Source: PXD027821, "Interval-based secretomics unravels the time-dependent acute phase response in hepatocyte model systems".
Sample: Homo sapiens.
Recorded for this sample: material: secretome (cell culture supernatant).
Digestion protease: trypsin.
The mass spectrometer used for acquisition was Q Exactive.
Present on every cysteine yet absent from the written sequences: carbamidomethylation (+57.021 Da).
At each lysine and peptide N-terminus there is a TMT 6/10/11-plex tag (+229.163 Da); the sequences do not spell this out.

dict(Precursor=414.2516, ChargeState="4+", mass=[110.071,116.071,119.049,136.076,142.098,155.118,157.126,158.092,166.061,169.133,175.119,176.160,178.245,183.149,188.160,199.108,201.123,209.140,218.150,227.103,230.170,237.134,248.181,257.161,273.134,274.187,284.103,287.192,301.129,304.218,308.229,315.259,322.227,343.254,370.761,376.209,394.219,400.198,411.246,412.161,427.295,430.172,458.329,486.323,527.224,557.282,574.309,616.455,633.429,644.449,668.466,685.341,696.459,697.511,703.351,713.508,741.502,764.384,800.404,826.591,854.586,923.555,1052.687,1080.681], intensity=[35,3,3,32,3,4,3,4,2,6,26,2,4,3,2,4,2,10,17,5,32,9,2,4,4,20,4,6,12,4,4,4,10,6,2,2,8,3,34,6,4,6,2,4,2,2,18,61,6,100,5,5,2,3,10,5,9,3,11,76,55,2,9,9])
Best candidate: GKPLPEYHVR
Reliability: 0.99
Formula: C71[13C]8H126N18[15N]2O18 | Theoretical neutral mass: 1652.9768 Da | Bonds covered: 9 of 9 | From protein: DNA-dependent protein kinase catalytic subunit (PRKDC, P78527) | Residues: 3709-3718 | Observed mass: 1652.977 Da
Matched peaks: 110.07 immonium H, 136.08 immonium Y, 158.09 y1-NH3, 175.12 y1, 199.11 internal PE-CO, 209.14 internal HV-CO, 227.10 internal PE, 230.17 intact tag, 237.13 internal HV, 257.16 y2-NH3, 273.13 internal YH-CO, 274.19 y2, 287.19 b1, 301.13 internal YH, 394.22 y3-NH3, 400.20 internal YHV, 411.25 y3, 412.16 internal EYH-H2O, 430.17 internal EYH, 527.22 internal PEYH, 557.28 y4-NH3, 574.31 y4, 616.46 a2, 644.45 b2, 685.34 y5-H2O, 703.35 y5, 713.51 a3, 741.50 b3, 800.40 y6, 826.59 a4, 854.59 b4, 1052.69 a6, 1080.68 b6